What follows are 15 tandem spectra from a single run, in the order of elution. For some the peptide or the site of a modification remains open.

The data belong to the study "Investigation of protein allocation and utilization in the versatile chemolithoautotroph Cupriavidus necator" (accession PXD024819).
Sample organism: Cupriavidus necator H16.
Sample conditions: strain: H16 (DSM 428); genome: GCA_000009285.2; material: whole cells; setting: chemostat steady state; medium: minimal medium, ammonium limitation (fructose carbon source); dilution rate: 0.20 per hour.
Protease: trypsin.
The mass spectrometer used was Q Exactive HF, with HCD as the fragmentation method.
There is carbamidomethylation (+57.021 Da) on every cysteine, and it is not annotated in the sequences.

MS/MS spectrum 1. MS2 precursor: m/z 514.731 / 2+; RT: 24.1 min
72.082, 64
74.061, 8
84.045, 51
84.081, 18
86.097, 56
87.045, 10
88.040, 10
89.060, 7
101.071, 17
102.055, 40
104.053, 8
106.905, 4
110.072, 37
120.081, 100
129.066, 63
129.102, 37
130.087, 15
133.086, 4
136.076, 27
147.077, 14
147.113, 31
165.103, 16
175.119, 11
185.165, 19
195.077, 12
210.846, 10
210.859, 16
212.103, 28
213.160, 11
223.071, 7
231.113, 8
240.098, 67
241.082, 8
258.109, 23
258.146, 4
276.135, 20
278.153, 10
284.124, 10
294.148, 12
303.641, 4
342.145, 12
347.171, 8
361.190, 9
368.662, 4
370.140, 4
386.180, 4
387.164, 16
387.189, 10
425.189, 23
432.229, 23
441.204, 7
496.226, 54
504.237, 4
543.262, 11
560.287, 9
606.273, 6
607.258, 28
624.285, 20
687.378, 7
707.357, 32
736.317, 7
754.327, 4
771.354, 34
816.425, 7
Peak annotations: {"147.11": "y1 +K", "294.15": "y2 +M(ox)", "425.19": "y3 +M", "496.23": "y4 +A", "624.29": "y5 +Q", "771.35": "y6 +F", "386.18": "y6^2+", "258.11": "b2 +EQ", "129.10": "y1-H2O", "130.09": "y1-NH3", "361.19": "y3-CH4SO", "432.23": "y4-CH4SO", "560.29": "y5-CH4SO", "607.26": "y5-NH3", "707.36": "y6-CH4SO", "754.33": "y6-NH3", "240.10": "b2-H2O", "241.08": "b2-NH3", "387.16": "b3-H2O", "102.06": "a1", "347.17": "int(FQA)", "84.05": "imm E-H2O", "84.08": "imm K-NH3", "101.07": "imm Q", "104.05": "imm M", "120.08": "imm F"}
First choice: EQFQAMM(ox)K
How sure: likely
Next best: EQFQAM(ox)MK [long shot]
The fragments leave the site open.
Organism: Cupriavidus necator; Measured neutral mass: 1027.447 Da

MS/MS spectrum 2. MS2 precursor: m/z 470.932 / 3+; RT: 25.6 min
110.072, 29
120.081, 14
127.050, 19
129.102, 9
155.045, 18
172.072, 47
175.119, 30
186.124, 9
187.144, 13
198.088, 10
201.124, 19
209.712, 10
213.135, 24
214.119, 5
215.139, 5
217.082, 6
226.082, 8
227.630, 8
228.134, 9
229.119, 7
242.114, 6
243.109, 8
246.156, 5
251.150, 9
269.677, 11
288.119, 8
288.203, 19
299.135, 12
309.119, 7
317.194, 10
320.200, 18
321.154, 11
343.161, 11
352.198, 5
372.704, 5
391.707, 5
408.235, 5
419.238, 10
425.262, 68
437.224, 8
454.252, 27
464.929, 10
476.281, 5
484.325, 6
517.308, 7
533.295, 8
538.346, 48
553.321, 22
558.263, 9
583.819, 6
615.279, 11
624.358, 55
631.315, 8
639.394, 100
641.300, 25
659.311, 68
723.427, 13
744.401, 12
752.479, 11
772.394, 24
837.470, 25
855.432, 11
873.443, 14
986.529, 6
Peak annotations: {"175.12": "y1 +R", "288.20": "y2 +L", "425.26": "y3 +H", "213.14": "y3^2+", "538.35": "y4 +L", "269.68": "y4^2+", "639.39": "y5 +T", "320.20": "y5^2+", "752.48": "y6 +I", "558.26": "b5", "659.31": "b6 +T", "772.39": "b7 +I", "873.44": "b8 +T", "437.22": "b8^2+", "986.53": "b9 +L", "408.24": "y3-NH3", "226.08": "b2-H2O", "641.30": "b6-H2O", "321.15": "b6-H2O^2+", "855.43": "b8-H2O", "631.32": "a6", "744.40": "a7", "464.93": "p-H2O^3+", "187.14": "int(TI-CO)", "215.14": "int(TI)", "251.15": "int(LH)", "352.20": "int(TLH)", "110.07": "imm H"}
First choice: NERGTTITLHLR
How sure: near certain
Calculated mass: 1409.7739 Da; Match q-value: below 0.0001; Organism: Cupriavidus necator; Measured neutral mass: 1409.774 Da
Another precursor seems to contribute: GNATDINVAVHAAR (3+), giving b2 172.07, b3 243.11, y2 246.16, y3 317.19, y4 454.25, y5 553.32, y6 624.36, y7 723.43, y8 837.47

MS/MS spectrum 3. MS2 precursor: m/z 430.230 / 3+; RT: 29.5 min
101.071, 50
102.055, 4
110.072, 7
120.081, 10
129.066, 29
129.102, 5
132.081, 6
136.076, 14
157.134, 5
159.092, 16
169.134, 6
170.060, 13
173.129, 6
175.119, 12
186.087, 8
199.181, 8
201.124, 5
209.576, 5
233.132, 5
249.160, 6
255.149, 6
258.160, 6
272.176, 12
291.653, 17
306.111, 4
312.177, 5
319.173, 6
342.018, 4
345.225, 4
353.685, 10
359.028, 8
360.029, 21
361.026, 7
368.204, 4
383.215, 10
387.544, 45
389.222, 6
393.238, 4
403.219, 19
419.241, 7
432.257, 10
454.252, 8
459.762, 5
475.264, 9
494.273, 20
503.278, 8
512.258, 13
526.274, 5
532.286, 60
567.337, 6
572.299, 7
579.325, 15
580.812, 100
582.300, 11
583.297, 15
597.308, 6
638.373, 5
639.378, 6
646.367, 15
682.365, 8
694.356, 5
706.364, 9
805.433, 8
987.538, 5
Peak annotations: {"345.23": "y3 +IRG", "432.26": "y4 +S", "579.33": "y5 +F", "694.36": "y6 +D", "475.26": "y8^2+ +RV", "532.29": "y9^2+ +N", "580.81": "y10^2+ +P", "387.54": "y10^3+", "129.07": "b2 +GA", "572.30": "y10-NH3^2+", "101.07": "a2", "368.20": "int(PNR)", "582.30": "int(PNRVD)", "120.08": "imm F"}
First choice: GAPNRVDFSIRG
How sure: near certain
Calculated mass: 1287.6684 Da; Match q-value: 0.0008; Organism: Cupriavidus necator; Measured neutral mass: 1287.668 Da
Another precursor seems to contribute: WIASM(ox)VAEAHR (3+), giving y1 175.12, y2 312.18, y3 383.22, y4 512.26, y5 583.30, y6 682.37

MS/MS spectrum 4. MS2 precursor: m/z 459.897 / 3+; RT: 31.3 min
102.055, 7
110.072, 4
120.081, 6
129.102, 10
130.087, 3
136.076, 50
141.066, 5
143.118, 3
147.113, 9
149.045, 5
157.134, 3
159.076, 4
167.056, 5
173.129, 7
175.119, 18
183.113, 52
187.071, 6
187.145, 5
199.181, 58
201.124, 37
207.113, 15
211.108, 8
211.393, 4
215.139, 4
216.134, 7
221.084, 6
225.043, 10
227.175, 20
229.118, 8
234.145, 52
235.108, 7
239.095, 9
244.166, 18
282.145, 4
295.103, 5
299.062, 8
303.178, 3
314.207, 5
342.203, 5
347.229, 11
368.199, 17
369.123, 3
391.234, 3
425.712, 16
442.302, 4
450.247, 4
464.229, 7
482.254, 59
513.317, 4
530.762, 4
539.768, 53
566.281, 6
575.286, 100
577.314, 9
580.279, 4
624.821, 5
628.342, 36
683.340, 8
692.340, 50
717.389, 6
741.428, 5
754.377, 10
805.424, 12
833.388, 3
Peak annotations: {"175.12": "y1 +R", "303.18": "y2 +Q", "450.25": "y3 +F", "368.20": "y5^2+ +RE", "425.71": "y6^2+ +D", "482.25": "y7^2+ +L", "539.77": "y8^2+ +D", "575.29": "y9^2+ +A", "624.82": "y10^2+ +V", "229.12": "b2 +EV", "833.39": "y6-NH3", "530.76": "y8-H2O^2+", "566.28": "y9-H2O^2+", "211.11": "b2-H2O", "282.15": "b3-H2O", "102.06": "a1", "201.12": "a2", "120.08": "imm F"}
First choice: EVADLDREFQR
How sure: near certain
Calculated mass: 1376.6684 Da; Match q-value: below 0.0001; Organism: Cupriavidus necator; Measured neutral mass: 1376.669 Da

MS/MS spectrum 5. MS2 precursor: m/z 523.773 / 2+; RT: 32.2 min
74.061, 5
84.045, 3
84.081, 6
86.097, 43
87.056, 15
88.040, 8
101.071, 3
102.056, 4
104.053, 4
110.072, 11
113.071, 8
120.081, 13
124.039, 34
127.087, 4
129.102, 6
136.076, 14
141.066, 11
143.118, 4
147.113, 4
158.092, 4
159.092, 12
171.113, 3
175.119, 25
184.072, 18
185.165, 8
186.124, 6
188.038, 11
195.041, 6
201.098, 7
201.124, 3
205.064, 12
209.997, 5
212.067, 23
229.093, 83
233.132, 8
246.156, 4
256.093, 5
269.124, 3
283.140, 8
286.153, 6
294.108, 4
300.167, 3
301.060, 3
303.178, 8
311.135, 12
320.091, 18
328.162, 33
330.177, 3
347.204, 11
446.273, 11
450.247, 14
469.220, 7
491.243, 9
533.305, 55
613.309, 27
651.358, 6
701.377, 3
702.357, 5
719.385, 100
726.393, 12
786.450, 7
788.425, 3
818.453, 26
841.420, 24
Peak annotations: {"175.12": "y1 +R", "246.16": "y2 +A", "347.20": "y3 +T", "446.27": "y4 +V", "533.31": "y5 +S", "719.39": "y6 +W", "818.45": "y7 +V", "229.09": "b2 +NN", "328.16": "b3 +V", "158.09": "y1-NH3", "330.18": "y3-NH3", "701.38": "y6-H2O", "702.36": "y6-NH3", "212.07": "b2-NH3", "311.14": "b3-NH3", "87.06": "a1", "201.10": "a2", "300.17": "a3", "201.12": "int(VT)", "286.15": "int(VW)", "74.06": "imm T", "159.09": "imm W"}
First choice: NNVWSVTAR
How sure: near certain
Calculated mass: 1045.5305 Da; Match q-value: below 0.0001; Organism: Cupriavidus necator; Measured neutral mass: 1045.531 Da

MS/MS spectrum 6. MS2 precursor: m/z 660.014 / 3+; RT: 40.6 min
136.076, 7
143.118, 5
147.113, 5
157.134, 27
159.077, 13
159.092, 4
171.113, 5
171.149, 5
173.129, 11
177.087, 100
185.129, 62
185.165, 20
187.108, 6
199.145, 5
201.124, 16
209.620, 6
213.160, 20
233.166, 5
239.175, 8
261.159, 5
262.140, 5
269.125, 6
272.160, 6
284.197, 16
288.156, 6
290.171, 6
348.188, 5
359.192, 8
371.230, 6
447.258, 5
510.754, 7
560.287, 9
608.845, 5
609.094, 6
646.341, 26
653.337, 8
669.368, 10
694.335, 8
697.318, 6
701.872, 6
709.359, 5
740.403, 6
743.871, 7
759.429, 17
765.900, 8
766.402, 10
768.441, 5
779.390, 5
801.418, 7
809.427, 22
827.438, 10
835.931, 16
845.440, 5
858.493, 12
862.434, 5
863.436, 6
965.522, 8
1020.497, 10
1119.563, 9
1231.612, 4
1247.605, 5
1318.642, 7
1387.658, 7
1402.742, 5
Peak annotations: {"177.09": "y2 +SA", "290.17": "y3 +L", "185.13": "b2 +IA", "284.20": "b3 +V", "371.23": "b4 +S", "862.43": "b9", "1402.74": "b14", "701.87": "b14^2+", "765.90": "b15^2+ +Q", "801.42": "b16^2+ +A", "159.08": "y2-H2O", "272.16": "y3-H2O", "359.19": "y4-H2O", "835.93": "b17-H2O^2+", "157.13": "a2", "143.12": "int(AV-CO)", "171.11": "int(AV)", "173.13": "int(SL-CO)", "187.11": "int(VS)", "201.12": "int(SL)", "288.16": "int(SLS)", "766.40": "b15^2+ iso1", "863.44": "b9 iso1"}
First choice: IAVSSTM(ox)GVGVRVEQASLSA
How sure: very likely
Calculated mass: 1977.0201 Da; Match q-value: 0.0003; Organism: Cupriavidus necator; Measured neutral mass: 1977.020 Da

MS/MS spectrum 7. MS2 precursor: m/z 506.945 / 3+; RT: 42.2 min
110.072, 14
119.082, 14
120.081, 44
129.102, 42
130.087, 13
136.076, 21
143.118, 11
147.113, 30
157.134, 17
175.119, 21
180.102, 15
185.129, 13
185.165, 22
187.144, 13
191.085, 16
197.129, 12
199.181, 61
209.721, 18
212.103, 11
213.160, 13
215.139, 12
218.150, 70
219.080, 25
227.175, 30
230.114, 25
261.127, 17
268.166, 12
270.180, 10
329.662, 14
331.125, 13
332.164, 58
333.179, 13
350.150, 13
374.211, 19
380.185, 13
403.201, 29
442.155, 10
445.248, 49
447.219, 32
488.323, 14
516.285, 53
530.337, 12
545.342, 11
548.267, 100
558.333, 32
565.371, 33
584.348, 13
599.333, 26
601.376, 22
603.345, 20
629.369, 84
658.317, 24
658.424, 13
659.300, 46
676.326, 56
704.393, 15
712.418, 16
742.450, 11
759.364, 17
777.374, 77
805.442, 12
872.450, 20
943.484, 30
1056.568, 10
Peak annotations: {"147.11": "y1 +K", "218.15": "y2 +A", "333.18": "y3 +D", "447.22": "y4 +N", "548.27": "y5 +T", "676.33": "y6 +Q", "777.37": "y7 +T", "227.18": "b2 +IL", "374.21": "b3 +M(ox)", "445.25": "b4 +A", "558.33": "b5 +L", "629.37": "b6 +A", "742.45": "b7 +L", "129.10": "y1-H2O", "130.09": "y1-NH3", "658.32": "y6-H2O", "659.30": "y6-NH3", "329.66": "y6-H2O^2+", "759.36": "y7-H2O", "380.19": "y7-H2O^2+", "872.45": "y8-H2O", "943.48": "y9-H2O", "1056.57": "y10-H2O", "565.37": "b6-CH4SO", "199.18": "a2", "530.34": "a5", "601.38": "a6", "157.13": "int(AL-CO)", "185.13": "int(AL)", "187.14": "int(LT-CO)", "191.09": "int(M(ox)A-CO)", "197.13": "int(LT-H2O)", "212.10": "int(TQ-H2O)", "215.14": "int(LT)", "219.08": "int(M(ox)A)", "230.11": "int(TQ)", "261.13": "int(LM(ox))", "331.13": "int(TND)", "332.16": "int(LM(ox)A)", "403.20": "int(M(ox)ALA)"}
First choice: ILM(ox)ALALTQTNDAK
How sure: near certain
Calculated mass: 1517.8123 Da; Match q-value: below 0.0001; Organism: Cupriavidus necator; Measured neutral mass: 1517.813 Da

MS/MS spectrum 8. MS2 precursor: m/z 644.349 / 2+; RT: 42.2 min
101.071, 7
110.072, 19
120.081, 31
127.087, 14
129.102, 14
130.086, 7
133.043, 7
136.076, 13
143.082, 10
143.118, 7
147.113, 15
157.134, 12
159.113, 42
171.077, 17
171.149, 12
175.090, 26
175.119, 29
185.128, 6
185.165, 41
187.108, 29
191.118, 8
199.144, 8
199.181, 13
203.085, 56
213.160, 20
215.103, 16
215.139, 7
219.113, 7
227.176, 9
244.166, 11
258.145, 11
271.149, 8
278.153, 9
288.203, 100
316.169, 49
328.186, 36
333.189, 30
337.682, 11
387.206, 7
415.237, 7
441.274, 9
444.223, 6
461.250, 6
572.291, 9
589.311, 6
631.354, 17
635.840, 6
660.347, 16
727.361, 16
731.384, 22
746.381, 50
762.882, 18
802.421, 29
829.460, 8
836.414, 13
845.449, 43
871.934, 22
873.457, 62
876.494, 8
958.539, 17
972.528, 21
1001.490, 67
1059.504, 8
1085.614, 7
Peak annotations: {"147.11": "y1 +K", "333.19": "y2 +W", "461.25": "y3 +Q", "589.31": "y4 +Q", "660.35": "y5 +A", "731.38": "y6 +A", "802.42": "y7 +A", "873.46": "y8 +A", "972.53": "y9 +V", "1085.61": "y10 +L", "203.09": "b2 +AM", "316.17": "b3 +L", "415.24": "b4 +V", "129.10": "y1-H2O", "130.09": "y1-NH3", "444.22": "y3-NH3", "175.09": "a2", "635.84": "p-NH3^2+", "101.07": "imm Q"}
First choice: AMLVAAAAQQWK
How sure: near certain
Calculated mass: 1286.6805 Da; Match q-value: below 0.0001; Organism: Cupriavidus necator; Measured neutral mass: 1286.683 Da

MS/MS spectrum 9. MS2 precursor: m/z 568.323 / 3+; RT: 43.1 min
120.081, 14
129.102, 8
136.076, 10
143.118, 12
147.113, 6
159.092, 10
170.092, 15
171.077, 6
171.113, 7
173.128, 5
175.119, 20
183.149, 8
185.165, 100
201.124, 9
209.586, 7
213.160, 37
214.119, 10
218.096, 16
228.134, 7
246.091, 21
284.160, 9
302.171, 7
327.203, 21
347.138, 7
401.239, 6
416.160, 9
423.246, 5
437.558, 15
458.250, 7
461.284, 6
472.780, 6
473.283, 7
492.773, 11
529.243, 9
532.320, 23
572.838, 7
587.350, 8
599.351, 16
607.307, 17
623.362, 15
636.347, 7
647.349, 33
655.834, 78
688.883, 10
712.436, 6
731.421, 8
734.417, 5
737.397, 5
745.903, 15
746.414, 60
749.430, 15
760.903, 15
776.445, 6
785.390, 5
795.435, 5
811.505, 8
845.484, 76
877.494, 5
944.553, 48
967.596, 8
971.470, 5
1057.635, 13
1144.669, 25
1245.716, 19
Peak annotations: {"175.12": "y1 +R", "461.28": "y4 +SAK", "532.32": "y5 +A", "647.35": "y6 +D", "746.41": "y7 +V", "845.48": "y8 +V", "423.25": "y8^2+", "944.55": "y9 +V", "472.78": "y9^2+", "1057.64": "y10 +L", "1144.67": "y11 +S", "572.84": "y11^2+", "1245.72": "y12 +T", "623.36": "y12^2+", "688.88": "y13^2+ +M", "745.90": "y14^2+ +N", "795.44": "y15^2+ +V", "213.16": "b2 +IV", "327.20": "b3 +N", "737.40": "y14-NH3^2+", "185.17": "a2", "173.13": "int(SL-CO)", "201.12": "int(SL)", "214.12": "int(VN)", "218.10": "int(NM-CO)", "246.09": "int(NM)", "284.16": "int(TSL-H2O)", "302.17": "int(TSL)", "347.14": "int(NMT)", "401.24": "int(TSLV)", "473.28": "y9^2+ iso1"}
First choice: IVNMTSLVVVDASAKR
How sure: near certain
Calculated mass: 1701.9447 Da; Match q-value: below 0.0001; Organism: Cupriavidus necator; Measured neutral mass: 1701.947 Da

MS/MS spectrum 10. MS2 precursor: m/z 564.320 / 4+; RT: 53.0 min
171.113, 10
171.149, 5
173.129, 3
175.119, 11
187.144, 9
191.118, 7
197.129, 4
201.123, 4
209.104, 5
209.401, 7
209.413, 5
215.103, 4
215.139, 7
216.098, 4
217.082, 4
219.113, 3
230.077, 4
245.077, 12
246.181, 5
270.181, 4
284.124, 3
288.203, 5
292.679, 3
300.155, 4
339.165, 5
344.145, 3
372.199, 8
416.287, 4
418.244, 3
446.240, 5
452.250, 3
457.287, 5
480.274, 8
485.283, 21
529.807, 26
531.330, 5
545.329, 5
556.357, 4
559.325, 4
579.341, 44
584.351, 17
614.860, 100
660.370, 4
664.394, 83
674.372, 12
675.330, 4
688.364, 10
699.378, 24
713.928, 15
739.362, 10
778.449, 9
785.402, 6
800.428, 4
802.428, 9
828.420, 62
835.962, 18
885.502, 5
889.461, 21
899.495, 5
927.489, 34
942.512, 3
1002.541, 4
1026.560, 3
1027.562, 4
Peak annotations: {"175.12": "y1 +R", "480.27": "y8^2+", "529.81": "y9^2+ +V", "579.34": "y10^2+ +V", "614.86": "y11^2+ +A", "664.39": "y12^2+ +V", "713.93": "y13^2+ +V", "778.45": "y14^2+ +E", "835.96": "y15^2+ +D", "885.50": "y16^2+ +V", "372.20": "b3 +RSQ", "485.28": "b4 +L", "584.35": "b5 +V", "292.68": "b5^2+", "699.38": "b6 +D", "828.42": "b7 +E", "927.49": "b8 +V", "1026.56": "b9 +V", "942.51": "y8-NH3", "457.29": "a4", "556.36": "a5", "800.43": "a7", "899.50": "a8", "171.11": "int(VA)", "187.14": "int(IT-CO)", "197.13": "int(IT-H2O)", "215.10": "int(VD)", "215.14": "int(IT)", "216.10": "int(SQ)", "217.08": "int(DE-CO)", "245.08": "int(DE)", "270.18": "int(VVA)", "344.15": "int(VDE)", "1027.56": "b9 iso1"}
First choice: RSQLVDEVVAVVNNSVITRR
How sure: near certain
Calculated mass: 2253.2553 Da; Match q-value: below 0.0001; Organism: Cupriavidus necator; Measured neutral mass: 2253.251 Da

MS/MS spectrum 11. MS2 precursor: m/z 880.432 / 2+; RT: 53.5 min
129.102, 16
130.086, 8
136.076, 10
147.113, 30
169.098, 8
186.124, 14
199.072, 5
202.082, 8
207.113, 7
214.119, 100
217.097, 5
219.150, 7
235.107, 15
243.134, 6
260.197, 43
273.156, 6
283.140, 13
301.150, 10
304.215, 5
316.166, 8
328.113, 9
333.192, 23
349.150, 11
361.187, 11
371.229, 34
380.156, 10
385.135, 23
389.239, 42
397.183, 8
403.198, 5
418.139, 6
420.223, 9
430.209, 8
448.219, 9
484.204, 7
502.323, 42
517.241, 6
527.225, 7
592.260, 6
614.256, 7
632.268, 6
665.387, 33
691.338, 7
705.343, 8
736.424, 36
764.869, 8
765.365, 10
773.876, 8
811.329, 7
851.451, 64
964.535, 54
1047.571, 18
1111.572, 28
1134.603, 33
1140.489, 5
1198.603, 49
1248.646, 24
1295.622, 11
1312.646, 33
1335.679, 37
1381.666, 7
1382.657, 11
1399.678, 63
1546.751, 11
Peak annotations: {"147.11": "y1 +K", "260.20": "y2 +L", "389.24": "y3 +E", "502.32": "y4 +I", "665.39": "y5 +Y", "736.42": "y6 +A", "851.45": "y7 +D", "964.54": "y8 +I", "1111.57": "y9 +M(ox)", "1198.60": "y10 +S", "1312.65": "y11 +N", "1399.68": "y12 +S", "1546.75": "y13 +F", "773.88": "y13^2+", "214.12": "b3 +GGV", "361.19": "b4 +F", "448.22": "b5 +S", "129.10": "y1-H2O", "130.09": "y1-NH3", "371.23": "y3-H2O", "1047.57": "y9-CH4SO", "1134.60": "y10-CH4SO", "1248.65": "y11-CH4SO", "1295.62": "y11-NH3", "1335.68": "y12-CH4SO", "1381.67": "y12-H2O", "1382.66": "y12-NH3", "691.34": "y12-H2O^2+", "764.87": "y13-H2O^2+", "765.37": "y13-NH3^2+", "430.21": "b5-H2O", "632.27": "b7-NH3", "186.12": "a3", "333.19": "a4", "420.22": "a5", "202.08": "int(SN)", "207.11": "int(FS-CO)", "217.10": "int(FS-H2O)", "235.11": "int(FS)", "243.13": "int(IE)", "349.15": "int(FSN)", "136.08": "imm Y"}
First choice: GGVFSNSM(ox)IDAYIELK
How sure: near certain
Calculated mass: 1758.8498 Da; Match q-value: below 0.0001; Organism: Cupriavidus necator; Measured neutral mass: 1758.849 Da

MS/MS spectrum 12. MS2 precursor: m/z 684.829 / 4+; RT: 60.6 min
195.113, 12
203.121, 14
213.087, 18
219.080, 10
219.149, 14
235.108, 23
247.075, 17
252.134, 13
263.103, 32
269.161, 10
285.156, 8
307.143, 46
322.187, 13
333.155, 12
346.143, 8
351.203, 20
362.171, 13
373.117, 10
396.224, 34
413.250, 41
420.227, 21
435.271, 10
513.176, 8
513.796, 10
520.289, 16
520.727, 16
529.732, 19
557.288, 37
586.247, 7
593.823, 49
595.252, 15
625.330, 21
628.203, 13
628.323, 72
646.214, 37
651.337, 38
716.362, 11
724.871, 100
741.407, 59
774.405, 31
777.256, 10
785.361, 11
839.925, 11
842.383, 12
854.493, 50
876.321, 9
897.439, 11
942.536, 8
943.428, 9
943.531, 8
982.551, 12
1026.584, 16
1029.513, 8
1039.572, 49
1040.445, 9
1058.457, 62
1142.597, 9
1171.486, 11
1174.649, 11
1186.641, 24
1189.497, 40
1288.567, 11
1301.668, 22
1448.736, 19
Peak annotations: {"307.14": "y2 +CK", "420.23": "y3 +I", "557.29": "y4 +H", "628.32": "y5 +A", "741.41": "y6 +I", "854.49": "y7 +L", "982.55": "y8 +Q", "1039.57": "y9 +G", "520.29": "y9^2+", "1186.64": "y10 +F", "593.82": "y10^2+", "1301.67": "y11 +D", "651.34": "y11^2+", "1448.74": "y12 +F", "724.87": "y12^2+", "774.41": "y13^2+ +V", "839.93": "y14^2+ +M", "897.44": "y15^2+ +D", "413.25": "b4", "625.33": "b6 +PD", "785.36": "b7 +C", "842.38": "b8 +G", "943.43": "b9 +T", "1058.46": "b10 +D", "529.73": "b10^2+", "1189.50": "b11 +M", "595.25": "b11^2+", "1288.57": "b12 +V", "716.36": "y12-NH3^2+", "1040.45": "b10-H2O", "520.73": "b10-H2O^2+", "1171.49": "b11-H2O", "586.25": "b11-H2O^2+", "213.09": "int(PD)", "219.08": "int(DM-CO)", "235.11": "int(FD-CO)", "247.08": "int(DM)", "263.10": "int(FD)", "285.16": "int(VGQ)", "322.19": "int(IAH)", "333.16": "int(FGQ)", "346.14": "int(DMV)", "362.17": "int(VFD)", "373.12": "int(PDC)", "435.27": "int(LIAH)", "646.21": "int(PDCGTD)"}
First choice: KVGQPDCGTDMVFDFGQLIAHICK
How sure: near certain
Calculated mass: 2735.2870 Da; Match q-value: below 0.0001; Organism: Cupriavidus necator; Measured neutral mass: 2735.287 Da

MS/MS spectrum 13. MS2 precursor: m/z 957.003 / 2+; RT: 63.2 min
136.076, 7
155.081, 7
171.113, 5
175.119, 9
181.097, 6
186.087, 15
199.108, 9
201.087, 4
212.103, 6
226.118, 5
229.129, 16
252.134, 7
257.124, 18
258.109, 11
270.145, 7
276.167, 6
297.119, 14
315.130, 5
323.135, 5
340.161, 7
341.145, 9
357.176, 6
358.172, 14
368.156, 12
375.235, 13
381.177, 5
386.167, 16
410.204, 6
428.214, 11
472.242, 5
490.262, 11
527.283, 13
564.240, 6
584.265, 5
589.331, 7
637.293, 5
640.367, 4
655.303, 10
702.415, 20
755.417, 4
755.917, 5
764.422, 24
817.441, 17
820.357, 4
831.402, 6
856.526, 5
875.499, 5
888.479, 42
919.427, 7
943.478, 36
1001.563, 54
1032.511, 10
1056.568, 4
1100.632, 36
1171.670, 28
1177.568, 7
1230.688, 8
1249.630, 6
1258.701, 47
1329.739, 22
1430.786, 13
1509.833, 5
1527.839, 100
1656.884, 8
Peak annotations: {"175.12": "y1 +R", "276.17": "y2 +T", "375.24": "y3 +V", "490.26": "y4 +D", "589.33": "y5 +V", "702.42": "y6 +L", "817.44": "y7 +D", "888.48": "y8 +A", "1001.56": "y9 +I", "1100.63": "y10 +V", "1171.67": "y11 +A", "1258.70": "y12 +S", "1329.74": "y13 +A", "1430.79": "y14 +T", "1527.84": "y15 +P", "764.42": "y15^2+", "1656.88": "y16 +E", "186.09": "b3 +GAG", "257.12": "b4 +A", "386.17": "b5 +E", "584.27": "b7 +PT", "655.30": "b8 +A", "1509.83": "y15-H2O", "755.42": "y15-H2O^2+", "755.92": "y15-NH3^2+", "368.16": "b5-H2O", "637.29": "b8-H2O", "229.13": "a4", "358.17": "a5", "171.11": "int(AV)", "181.10": "int(PT-H2O)", "199.11": "int(PT)", "201.09": "int(AE)", "252.13": "int(PTA-H2O)", "258.11": "int(GAE)", "270.15": "int(PTA)", "357.18": "int(PTAS)", "428.21": "int(PTASA)", "527.28": "int(PTASAV)"}
First choice: GAGAEPTASAVIADLVDVTR
How sure: near certain
Calculated mass: 1911.9902 Da; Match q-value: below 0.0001; Organism: Cupriavidus necator; Measured neutral mass: 1911.991 Da

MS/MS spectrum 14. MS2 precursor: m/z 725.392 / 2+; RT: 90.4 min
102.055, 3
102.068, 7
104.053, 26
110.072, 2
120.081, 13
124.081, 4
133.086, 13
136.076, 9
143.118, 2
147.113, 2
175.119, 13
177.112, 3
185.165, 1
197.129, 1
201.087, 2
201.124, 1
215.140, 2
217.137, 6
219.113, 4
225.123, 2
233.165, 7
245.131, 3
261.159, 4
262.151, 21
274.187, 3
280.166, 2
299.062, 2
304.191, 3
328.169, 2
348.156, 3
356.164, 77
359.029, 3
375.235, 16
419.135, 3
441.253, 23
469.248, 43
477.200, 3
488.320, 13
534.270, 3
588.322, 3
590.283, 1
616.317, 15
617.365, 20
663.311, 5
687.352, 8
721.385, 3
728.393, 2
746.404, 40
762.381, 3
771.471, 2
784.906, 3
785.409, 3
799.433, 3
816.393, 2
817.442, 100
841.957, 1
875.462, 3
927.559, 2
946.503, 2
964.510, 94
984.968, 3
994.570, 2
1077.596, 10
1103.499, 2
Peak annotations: {"175.12": "y1 +R", "262.15": "y2 +S", "375.24": "y3 +L", "488.32": "y4 +I", "617.37": "y5 +E", "746.40": "y6 +E", "817.44": "y7 +A", "964.51": "y8 +F", "1077.60": "y9 +L", "728.39": "y6-H2O", "799.43": "y7-H2O", "946.50": "y8-H2O", "225.12": "b2-NH3", "356.16": "b3-NH3", "469.25": "b4-NH3", "616.32": "b5-NH3", "687.35": "b6-NH3", "816.39": "b7-NH3", "201.09": "int(AE)", "201.12": "int(LS)", "217.14": "int(LM-CO)", "219.11": "int(FA)", "233.17": "int(LF-CO)", "245.13": "int(LM)", "261.16": "int(LF)", "348.16": "int(FAE)", "477.20": "int(FAEE)", "102.06": "imm E", "104.05": "imm M", "120.08": "imm F"}
First choice: QLMLFAEEILSR
How sure: near certain
Calculated mass: 1448.7697 Da; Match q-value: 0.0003; Measured neutral mass: 1448.769 Da

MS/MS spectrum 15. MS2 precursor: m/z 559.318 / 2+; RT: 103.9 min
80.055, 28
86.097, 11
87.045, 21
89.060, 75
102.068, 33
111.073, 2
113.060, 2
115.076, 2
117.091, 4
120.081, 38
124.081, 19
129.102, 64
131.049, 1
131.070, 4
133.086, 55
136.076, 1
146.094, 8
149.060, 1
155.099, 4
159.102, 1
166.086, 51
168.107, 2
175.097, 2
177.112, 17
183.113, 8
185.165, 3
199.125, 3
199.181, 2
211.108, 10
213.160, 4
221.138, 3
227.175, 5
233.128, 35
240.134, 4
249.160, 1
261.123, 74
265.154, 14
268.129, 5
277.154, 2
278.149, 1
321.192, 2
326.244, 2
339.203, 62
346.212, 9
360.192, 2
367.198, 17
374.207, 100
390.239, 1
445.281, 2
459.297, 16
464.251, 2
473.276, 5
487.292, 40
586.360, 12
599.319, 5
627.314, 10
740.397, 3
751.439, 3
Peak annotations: {"261.12": "b2 +M(ox)L", "360.19": "b3 +V", "473.28": "b4 +L", "586.36": "b5 +I", "233.13": "a2", "86.10": "imm L/I"}
First choice: M(ox)LVLIDIER
How sure: likely
Measured neutral mass: 1116.621 Da